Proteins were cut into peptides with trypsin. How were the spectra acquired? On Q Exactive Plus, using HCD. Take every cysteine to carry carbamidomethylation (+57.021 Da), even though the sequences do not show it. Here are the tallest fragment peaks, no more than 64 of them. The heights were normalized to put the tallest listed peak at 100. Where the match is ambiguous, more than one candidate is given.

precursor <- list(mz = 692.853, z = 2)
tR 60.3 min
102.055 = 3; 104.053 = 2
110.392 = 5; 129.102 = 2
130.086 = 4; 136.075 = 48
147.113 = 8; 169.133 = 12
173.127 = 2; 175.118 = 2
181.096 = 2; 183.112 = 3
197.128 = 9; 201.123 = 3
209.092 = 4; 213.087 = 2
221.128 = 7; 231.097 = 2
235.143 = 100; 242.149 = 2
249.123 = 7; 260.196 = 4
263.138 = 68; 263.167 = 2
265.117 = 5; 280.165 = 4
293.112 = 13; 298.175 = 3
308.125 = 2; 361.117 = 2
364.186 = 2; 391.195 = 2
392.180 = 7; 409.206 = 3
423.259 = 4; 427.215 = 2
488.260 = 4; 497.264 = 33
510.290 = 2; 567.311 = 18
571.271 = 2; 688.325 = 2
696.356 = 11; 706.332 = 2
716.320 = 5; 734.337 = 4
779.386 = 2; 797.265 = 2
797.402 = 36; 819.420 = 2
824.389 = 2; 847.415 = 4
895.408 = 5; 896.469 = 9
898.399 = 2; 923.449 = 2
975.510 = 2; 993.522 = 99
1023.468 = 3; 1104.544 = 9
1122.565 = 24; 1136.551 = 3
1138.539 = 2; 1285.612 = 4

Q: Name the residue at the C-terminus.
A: Lysine, symbol K.

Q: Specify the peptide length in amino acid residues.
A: Residue count: 12.

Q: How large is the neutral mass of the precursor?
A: 1383.691 Da, obtained as 2 × (m/z − 1.00728).

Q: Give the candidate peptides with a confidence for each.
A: VYEPVTEGSYIK
ID confidence: very strong, 99%

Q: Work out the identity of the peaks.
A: imm(E) = 102.055, y1-H2O+ = 129.102, y1-NH3+ = 130.086, imm(Y) = 136.075, y1+ = 147.113, internal PV-CO = 169.133, internal VT-CO = 173.127, internal VT-H2O = 183.112, internal PV = 197.128, internal VT = 201.123, internal TE-H2O = 213.087, internal TE = 231.097, a2+ = 235.143, y2+ = 260.196, b2+ = 263.138, internal YE-CO = 265.117, internal PVT-H2O = 280.165, internal YE = 293.112, internal PVT = 298.175, internal GSY = 308.125, a3+ = 364.186, b3+ = 392.180, y3+ = 423.259, internal EPVT = 427.215, y9-H2O++ = 488.260, y9++ = 497.264, y4+ = 510.290, y5+ = 567.311, internal PVTEGS = 571.271, y6+ = 696.356, y7-H2O+ = 779.386, y7+ = 797.402, y8+ = 896.469, y9-H2O+ = 975.510, y9+ = 993.522, y10-H2O+ = 1104.544, y10+ = 1122.565

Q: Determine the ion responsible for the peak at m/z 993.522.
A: m/z 993.522 is labelled y9+, which refers to the last 9 residues (PVTEGSYIK), charge 1+.

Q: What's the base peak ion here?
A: Peak at m/z 235.143, assigned a2+: the first 2 residues (VY), charge 1+, minus CO.

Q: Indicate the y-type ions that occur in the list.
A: y1, y2, y3, y4, y5, y6, y7, y8, y9 and y10.

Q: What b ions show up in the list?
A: b2 and b3.